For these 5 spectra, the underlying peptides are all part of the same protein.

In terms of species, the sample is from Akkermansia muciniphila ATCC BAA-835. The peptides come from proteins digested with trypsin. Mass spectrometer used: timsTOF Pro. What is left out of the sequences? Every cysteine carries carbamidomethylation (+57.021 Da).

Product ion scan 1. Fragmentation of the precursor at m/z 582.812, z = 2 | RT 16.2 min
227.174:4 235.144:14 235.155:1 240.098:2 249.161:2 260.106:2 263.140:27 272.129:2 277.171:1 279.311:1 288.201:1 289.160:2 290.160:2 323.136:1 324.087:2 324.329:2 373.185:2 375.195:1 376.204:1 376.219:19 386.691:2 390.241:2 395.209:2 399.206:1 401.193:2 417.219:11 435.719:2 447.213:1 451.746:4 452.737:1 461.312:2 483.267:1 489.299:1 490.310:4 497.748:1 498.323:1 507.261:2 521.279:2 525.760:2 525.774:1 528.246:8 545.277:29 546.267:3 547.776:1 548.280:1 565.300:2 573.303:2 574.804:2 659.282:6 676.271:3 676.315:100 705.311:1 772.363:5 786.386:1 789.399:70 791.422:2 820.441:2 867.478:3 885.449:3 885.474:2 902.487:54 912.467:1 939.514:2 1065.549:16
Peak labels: int(LL) 227.174, a2 235.144, int(MQ) 260.106, b2 263.140, y2 289.160, b3 376.219, y6-NH3^2 386.691, int(YLL) 390.241, y6^2 395.209, y3-H2O 399.206, y3 417.219, y7^2 451.746, a4 461.312, b4 489.299, int(YLLM) 521.279, y4-NH3 528.246, y4 545.277, y5-NH3 659.282, y5 676.315, y6-NH3 772.363, y6 789.399, y7-NH3 885.449, y7 902.487, y8 1065.549
Assignment: VYLLMQQNR
How sure: confident

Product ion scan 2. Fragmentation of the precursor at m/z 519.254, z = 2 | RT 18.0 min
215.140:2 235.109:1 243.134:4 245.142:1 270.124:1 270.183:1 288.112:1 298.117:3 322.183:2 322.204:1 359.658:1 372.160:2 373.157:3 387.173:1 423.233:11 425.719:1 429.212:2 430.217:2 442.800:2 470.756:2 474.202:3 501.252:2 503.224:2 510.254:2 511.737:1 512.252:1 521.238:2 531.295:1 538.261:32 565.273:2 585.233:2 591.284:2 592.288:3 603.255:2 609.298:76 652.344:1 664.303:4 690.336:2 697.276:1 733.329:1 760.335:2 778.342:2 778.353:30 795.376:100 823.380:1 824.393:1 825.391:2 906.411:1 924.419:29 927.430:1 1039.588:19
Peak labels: a2 215.140, b2 243.134, y2 322.183, y3 423.233, b3 429.212, precursor-H2O^2 510.254, y4-NH3 521.238, y4 538.261, y5-H2O 591.284, y5 609.298, y6-NH3 778.353, y6 795.376, y7-H2O 906.411, y7 924.419
Assignment: LEWADTFR
How sure: confident

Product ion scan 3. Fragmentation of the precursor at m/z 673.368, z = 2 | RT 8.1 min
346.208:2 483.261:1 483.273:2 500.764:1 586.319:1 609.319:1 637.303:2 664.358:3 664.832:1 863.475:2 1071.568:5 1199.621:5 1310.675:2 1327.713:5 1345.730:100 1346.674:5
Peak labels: y3 346.208, y4 483.273, b8^2 500.764, b5 637.303, precursor-H2O^2 664.358, b7 863.475, b9 1071.568, b10 1199.621, precursor 1345.730
Assignment: LHRDDLLHAQK
How sure: confident

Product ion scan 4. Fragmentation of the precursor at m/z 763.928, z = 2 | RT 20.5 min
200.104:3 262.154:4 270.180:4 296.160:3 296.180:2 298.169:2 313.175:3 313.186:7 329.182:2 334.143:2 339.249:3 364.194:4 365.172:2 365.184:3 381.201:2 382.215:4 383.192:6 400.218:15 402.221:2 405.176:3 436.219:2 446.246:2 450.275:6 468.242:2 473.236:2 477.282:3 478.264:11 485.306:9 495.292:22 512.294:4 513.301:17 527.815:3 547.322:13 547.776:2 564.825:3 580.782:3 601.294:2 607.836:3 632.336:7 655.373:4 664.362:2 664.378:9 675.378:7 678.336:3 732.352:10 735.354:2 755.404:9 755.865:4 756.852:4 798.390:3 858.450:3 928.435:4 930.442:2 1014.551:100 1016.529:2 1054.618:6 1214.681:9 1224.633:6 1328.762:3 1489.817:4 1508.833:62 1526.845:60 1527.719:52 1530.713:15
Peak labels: b2 200.104, y2 262.154, b3-NH3 296.160, b3 313.186, b4-H2O 382.215, b4-NH3 383.192, b4 400.218, int(PEIQ) 468.242, a5 485.306, b5-H2O 495.292, b5 513.301, y5 547.322, y11^2 607.836, y12-H2O^2 655.373, y12^2 664.378, y6 675.378, precursor-NH3^2 755.404, y9 1014.551, y11 1214.681, precursor 1526.845
Assignment: QALSLPEIQTAISR
How sure: confident

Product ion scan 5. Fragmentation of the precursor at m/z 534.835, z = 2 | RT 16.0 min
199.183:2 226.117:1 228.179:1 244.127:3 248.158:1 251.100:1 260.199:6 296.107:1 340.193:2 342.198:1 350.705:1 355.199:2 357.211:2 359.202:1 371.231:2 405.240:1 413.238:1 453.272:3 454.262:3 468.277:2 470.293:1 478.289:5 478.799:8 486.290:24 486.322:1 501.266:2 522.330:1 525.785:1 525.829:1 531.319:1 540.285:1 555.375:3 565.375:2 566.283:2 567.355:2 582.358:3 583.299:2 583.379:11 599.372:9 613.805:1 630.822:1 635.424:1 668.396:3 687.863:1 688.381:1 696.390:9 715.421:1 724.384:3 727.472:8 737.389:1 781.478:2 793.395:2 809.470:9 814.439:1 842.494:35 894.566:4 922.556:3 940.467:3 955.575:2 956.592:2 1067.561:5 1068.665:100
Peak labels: a2 199.183, int(DK) 244.127, y2 260.199, b3 342.198, int(LDK) 357.211, y3-H2O 371.231, b7^2 405.240, y7-NH3^2 413.238, b4-NH3 453.272, int(DKLP) 454.262, y4-H2O 468.277, b4 470.293, y8^2 478.289, y4 486.290, precursor-H2O^2 525.829, b5-H2O 565.375, b5 583.379, y5 599.372, y6 727.472, a7 781.478, b7 809.470, y7 842.494, a8 894.566, b8 922.556, y8 955.575, precursor 1068.665
Assignment: LLDKLPEIK
How sure: confident

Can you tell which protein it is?
Thioredoxin domain-containing protein (Amuc_1484, B2UL33).

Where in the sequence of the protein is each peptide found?
QALSLPEIQTAISR (60-73), LHRDDLLHAQK (205-215), LEWADTFR (216-223), VYLLMQQNR (264-272), LLDKLPEIK (299-307).

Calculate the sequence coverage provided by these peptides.
covered=51; length=339 residues; coverage=15%